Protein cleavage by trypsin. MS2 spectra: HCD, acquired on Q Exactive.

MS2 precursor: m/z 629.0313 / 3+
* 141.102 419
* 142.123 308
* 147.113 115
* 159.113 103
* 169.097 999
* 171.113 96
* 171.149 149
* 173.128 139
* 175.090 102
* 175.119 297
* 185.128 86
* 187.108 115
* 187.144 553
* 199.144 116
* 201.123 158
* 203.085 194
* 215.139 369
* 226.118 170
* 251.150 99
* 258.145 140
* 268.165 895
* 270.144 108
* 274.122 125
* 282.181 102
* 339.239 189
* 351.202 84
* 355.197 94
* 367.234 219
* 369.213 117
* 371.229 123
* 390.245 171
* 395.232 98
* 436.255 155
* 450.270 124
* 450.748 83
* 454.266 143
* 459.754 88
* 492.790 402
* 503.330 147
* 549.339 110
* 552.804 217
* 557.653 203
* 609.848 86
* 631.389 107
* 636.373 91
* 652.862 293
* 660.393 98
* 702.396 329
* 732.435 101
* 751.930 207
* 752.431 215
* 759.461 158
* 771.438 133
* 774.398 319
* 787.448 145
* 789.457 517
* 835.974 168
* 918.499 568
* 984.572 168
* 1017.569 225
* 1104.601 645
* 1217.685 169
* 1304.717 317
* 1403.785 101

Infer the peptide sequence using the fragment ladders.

Neutral precursor mass: 1884.072 Da, from m/z 629.0313 at charge 3+.

Reading the y ions from the C-terminus, with water plus a proton (19.018) as the start:
y1 175.119: +156.101 = R
y3 390.245: +215.126 = possibly K + S
y4 503.330: +113.085 = L/I
y5 631.389: +128.059 = Q
y6 732.435: +101.046 = T
y7 789.457: +57.022 = G
y8 918.499: +129.042 = E
y9 1017.569: +99.070 = V
y10 1104.601: +87.032 = S
y11 1217.685: +113.084 = L/I
y12 1304.717: +87.032 = S
y13 1403.785: +99.068 = V
Gap between the last y ion and the whole peptide (MH+): 481.29 = a gap, left open

Sequence with mass gaps: <481.29>VSLSVEGTQL<215.126>R. L = Leu or Ile.

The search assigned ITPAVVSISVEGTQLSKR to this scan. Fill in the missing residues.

481.29: ITPAV, 481.290 by calculation
215.126: SK, 215.127 by calculation
Its calculated mass is 1884.068 Da, and the precursor gives 1884.072.

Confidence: very strong, 99%
Peak assignments: [(169.10, "internal PA"), (268.17, "internal PAV"), (1104.60, "y(10)"), (918.50, "y(8)"), (187.14, "a(2)"), (789.46, "y(7)"), (141.10, "internal PA-CO"), (215.14, "b(2)"), (702.40, "y(13)^2"), (1304.72, "y(12)"), (175.12, "y(1)"), (652.86, "y(12)^2"), (1017.57, "y(9)"), (367.23, "internal PAVV"), (552.80, "y(10)^2"), (752.43, "y(14)^2 M+1"), (751.93, "y(14)^2"), (557.65, "y(16)^3"), (390.25, "y(3)"), (1217.69, "y(11)"), (835.97, "y(16)^2"), (201.12, "internal SI"), (171.15, "internal VV-CO"), (503.33, "y(4)"), (787.45, "y(15)^2"), (454.27, "internal PAVVS"), (173.13, "internal SI-CO"), (369.21, "internal TPAV"), (199.14, "internal VV"), (187.11, "internal VS"), (270.14, "internal TPA"), (631.39, "y(5)"), (159.11, "internal VS-CO"), (1403.79, "y(13)"), (732.44, "y(6)"), (395.23, "y(7)^2"), (171.11, "internal AV"), (459.75, "y(8)^2"), (450.75, "y(8)-H2O^2")]
Further peaks fit a co-eluting peptide: MAAPQVSAEILK [z=2] - y(1) 147.11, b(2) 203.09, b(3) 274.12, y(6) 660.39, y(7) 759.46, y(9) 984.57